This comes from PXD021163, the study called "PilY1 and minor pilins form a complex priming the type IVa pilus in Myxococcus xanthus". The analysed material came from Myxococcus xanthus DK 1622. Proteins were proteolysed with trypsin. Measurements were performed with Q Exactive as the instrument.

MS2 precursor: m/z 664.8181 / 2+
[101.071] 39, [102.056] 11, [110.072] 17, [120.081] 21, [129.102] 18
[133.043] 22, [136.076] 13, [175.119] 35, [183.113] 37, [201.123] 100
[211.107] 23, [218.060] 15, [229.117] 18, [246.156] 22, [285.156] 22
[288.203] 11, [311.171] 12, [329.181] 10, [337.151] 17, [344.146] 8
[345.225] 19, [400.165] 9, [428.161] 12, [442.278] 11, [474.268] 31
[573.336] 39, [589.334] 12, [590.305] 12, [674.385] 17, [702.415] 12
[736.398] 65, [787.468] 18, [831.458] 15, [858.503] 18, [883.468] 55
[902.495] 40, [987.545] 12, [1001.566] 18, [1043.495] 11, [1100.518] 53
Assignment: EVGC(cam)FYVEVAR
Estimated confidence: very strong
Molecular formula: C59H89N15O18S | Calculated mass: 1327.6231 Da | Precursor mass error: -1.1 ppm | Bond coverage: 9 of 10 | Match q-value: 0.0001 | Organism: Myxococcus xanthus | Measured neutral mass: 1327.622 Da
Marked peaks: 175.119: y1, 246.156: y2, 345.225: y3, 474.268: y4, 573.336: y5, 736.398: y6, 883.468: y7, 1043.495: y8, 1100.518: y9, 229.117: b2, 211.107: b2-H2O, 428.161: b4-H2O, 102.056: a1, 201.123: a2, 218.060: int. GC(cam), 120.081: imm F, 133.043: imm C(cam), 136.076: imm Y
Probable co-eluting peptide: LSQVAELTLEAR (2+), giving 329.181: b3, 589.334: y5, 702.415: y6, 831.458: y7, 902.495: y8, 1001.566: y9